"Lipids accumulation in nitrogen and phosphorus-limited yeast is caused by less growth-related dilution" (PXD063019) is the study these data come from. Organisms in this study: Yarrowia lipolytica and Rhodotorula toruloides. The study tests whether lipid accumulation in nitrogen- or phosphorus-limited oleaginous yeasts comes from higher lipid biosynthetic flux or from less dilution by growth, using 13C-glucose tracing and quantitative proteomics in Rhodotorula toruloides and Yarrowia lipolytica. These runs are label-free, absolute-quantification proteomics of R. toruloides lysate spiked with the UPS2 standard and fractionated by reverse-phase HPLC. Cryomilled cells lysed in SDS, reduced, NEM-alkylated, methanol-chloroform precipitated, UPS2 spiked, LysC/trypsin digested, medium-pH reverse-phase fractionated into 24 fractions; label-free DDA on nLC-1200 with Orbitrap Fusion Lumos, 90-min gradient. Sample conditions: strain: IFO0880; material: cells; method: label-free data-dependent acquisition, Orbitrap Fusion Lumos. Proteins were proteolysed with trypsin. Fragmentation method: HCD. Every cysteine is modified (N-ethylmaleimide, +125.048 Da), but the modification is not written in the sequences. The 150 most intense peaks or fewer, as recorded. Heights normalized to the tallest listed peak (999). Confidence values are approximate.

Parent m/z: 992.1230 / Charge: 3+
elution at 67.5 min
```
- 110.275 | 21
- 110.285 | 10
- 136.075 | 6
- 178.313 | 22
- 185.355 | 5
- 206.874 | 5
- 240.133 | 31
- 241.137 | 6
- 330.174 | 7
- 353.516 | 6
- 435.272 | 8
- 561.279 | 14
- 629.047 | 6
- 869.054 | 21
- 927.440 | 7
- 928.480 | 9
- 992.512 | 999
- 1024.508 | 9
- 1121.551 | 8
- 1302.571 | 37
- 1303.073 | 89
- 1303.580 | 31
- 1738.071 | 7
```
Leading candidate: ASVIPPYMMNDFSQQSGPPPPGGHYSGR
Chance of being right: 0.60
Neutral mass: 2973.347 Da
Peak assignments: Y immonium 136.075, b3-H2O+ 240.133, b3-H2O+ isotope 241.137, y11++ 561.279, y9+ 927.440, y10+ 1024.508, y11+ 1121.551, y24++ 1302.571, y24++ isotope 1303.073, y24++ 2nd isotope 1303.580